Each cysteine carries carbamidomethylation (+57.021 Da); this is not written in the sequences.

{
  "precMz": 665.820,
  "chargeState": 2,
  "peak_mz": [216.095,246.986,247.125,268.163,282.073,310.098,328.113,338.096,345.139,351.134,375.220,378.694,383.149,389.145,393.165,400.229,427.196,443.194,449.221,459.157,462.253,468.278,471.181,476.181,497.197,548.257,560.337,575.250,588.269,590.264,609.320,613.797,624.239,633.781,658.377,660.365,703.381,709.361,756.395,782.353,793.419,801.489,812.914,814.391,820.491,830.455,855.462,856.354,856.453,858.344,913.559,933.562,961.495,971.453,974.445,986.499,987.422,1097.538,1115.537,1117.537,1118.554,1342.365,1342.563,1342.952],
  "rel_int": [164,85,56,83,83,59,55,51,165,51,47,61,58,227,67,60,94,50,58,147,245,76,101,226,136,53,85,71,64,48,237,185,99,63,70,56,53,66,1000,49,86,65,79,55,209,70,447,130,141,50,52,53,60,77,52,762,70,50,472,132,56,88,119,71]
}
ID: SQEMVFFSDLK (prob. 99%)
Matched intensity: 58%
Bond coverage: 7 of 10
Specificity: one end was not made by the enzyme
Matched peaks: 756.395 y6, 986.499 y8, 1115.537 y9, 855.462 y7, 462.253 y4, 609.320 y5, 389.145 internal QEM, 476.181 b4, 613.797 y10-NH3++, 345.139 b3, 216.095 b2, 459.157 b4-NH3, 497.197 internal FFSD, 575.250 b5, 378.694 y6++, 328.113 b3-NH3, 1097.538 y9-H2O, 375.220 y3

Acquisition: Organism(s): Homo sapiens. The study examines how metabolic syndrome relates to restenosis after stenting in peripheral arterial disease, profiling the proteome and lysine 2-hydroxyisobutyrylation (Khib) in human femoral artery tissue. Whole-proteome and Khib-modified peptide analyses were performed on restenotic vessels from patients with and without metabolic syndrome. Cleavage enzyme: trypsin. The instrument was timsTOF Pro. Multiply charged fragments may be listed at their singly charged m/z, since the data were charge-deconvoluted.